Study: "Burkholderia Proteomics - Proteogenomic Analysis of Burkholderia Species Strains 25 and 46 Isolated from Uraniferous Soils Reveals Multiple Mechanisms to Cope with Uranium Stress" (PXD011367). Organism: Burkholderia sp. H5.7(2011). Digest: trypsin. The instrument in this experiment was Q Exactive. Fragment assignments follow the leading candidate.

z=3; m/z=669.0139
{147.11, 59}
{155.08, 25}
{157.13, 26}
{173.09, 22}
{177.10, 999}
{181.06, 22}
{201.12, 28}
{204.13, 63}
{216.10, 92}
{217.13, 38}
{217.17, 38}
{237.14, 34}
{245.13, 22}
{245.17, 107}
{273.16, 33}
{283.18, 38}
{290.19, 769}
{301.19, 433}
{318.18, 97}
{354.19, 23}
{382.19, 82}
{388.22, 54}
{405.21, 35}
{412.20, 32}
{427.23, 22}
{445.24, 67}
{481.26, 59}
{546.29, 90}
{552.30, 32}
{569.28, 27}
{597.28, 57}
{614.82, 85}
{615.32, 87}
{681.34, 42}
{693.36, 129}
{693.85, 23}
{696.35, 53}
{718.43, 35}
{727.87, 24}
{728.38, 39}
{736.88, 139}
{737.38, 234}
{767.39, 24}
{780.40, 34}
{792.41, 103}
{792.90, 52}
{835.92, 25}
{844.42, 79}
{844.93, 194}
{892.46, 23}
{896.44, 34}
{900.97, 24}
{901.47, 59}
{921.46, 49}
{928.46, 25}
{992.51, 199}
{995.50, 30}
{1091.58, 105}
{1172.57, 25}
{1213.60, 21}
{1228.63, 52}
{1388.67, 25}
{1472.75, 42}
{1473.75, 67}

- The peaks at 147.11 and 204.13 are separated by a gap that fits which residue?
  A residue mass of 57.02, that of glycine (G), matches the observed gap of 57.02.

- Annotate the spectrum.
  y_1 +K (147.11), y_2 +G (204.13), y_3 +P (301.19), y_4 +S (388.22), y_5 +G (445.24), y_6 +T (546.29), y_7 +F (693.36), y_9 +EV (921.46), y_10 +A (992.51), y_11 +V (1091.58), y_12 +H (1228.63), y_12^2 (614.82), y_14 +PF (1472.75), y_14^2 (736.88), y_16^2 +SQ (844.42), y_17^2 +L (900.97), b_2 +[Carbamidomethyl]-FL (318.18), b_3 +S (405.21), b_10 (1213.60), y_3-H2O (283.18), y_5-H2O (427.23), y_14-H2O^2 (727.87), b_7-H2O (896.44), a_1 (177.10), a_2 (290.19), int. PG (155.08), int. LS (201.12), int. SQ (216.10), int. PF-CO (217.13), int. HV (237.14), int. PF (245.13), int. PFH (382.19), int. PFHV (481.26), int. PFHVAE (681.34), y_12^2 isotope (615.32), y_14-H2O^2 isotope (728.38), y_14^2 isotope (737.38), y_14 isotope (1473.75)

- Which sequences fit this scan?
  - [Carbamidomethyl]-FLSQPFHVAEVFTGSPGK [85%]
- something unlisted [15%]

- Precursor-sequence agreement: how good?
  A theoretical m/z of 669.0108 puts the error at +4.7 ppm.